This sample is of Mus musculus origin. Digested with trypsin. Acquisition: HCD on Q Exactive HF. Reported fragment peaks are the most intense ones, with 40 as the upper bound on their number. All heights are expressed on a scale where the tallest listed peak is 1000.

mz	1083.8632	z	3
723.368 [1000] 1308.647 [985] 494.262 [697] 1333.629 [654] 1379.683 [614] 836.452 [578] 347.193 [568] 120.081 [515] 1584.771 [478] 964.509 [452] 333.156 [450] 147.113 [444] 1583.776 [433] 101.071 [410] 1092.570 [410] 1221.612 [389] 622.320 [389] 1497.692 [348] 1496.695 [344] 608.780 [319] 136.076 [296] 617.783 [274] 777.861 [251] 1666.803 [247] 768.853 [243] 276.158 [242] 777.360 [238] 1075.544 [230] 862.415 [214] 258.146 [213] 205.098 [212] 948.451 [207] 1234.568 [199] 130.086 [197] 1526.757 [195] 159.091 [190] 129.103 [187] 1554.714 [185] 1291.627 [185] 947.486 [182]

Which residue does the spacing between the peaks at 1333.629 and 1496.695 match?
A difference of 163.066 is observed; it matches tyrosine (Y), residue mass 163.063.

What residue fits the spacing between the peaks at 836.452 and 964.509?
The residue matching the gap of 128.057 is glutamine (Q), residue mass 128.059.

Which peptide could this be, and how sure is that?
FGQWADSRANTVYGLGFASEQQLTQFAEK
P(correct): 0.99

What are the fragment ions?
101.071 (imm. Q), 120.081 (imm. F), 129.103 (y1-18), 130.086 (y1-17), 136.076 (imm. Y), 147.113 (y1), 159.091 (imm. W), 205.098 (b2), 258.146 (y2-18), 276.158 (y2), 333.156 (b3), 347.193 (y3), 494.262 (y4), 608.780 (b11-18(2+)), 617.783 (b11(2+)), 622.320 (y5), 723.368 (y6), 768.853 (b14-17(2+)), 777.360 (b14(2+)), 777.861 (b14(2+) isotope), 836.452 (y7), 862.415 (b16(2+)), 947.486 (y8-17), 964.509 (y8), 1075.544 (y9-17), 1092.570 (y9), 1221.612 (y10), 1234.568 (b11), 1291.627 (y11-17), 1308.647 (y11), 1333.629 (b12), 1379.683 (y12), 1496.695 (b13), 1497.692 (b13 isotope), 1526.757 (y13), 1583.776 (y14), 1584.771 (y14 isotope), 1666.803 (b15)

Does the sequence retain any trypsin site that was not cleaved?
1; cleavage was missed after R8.

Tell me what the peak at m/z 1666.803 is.
The ion b15 accounts for m/z 1666.803: the first 15 residues (FGQWADSRANTVYGL), charge 1+.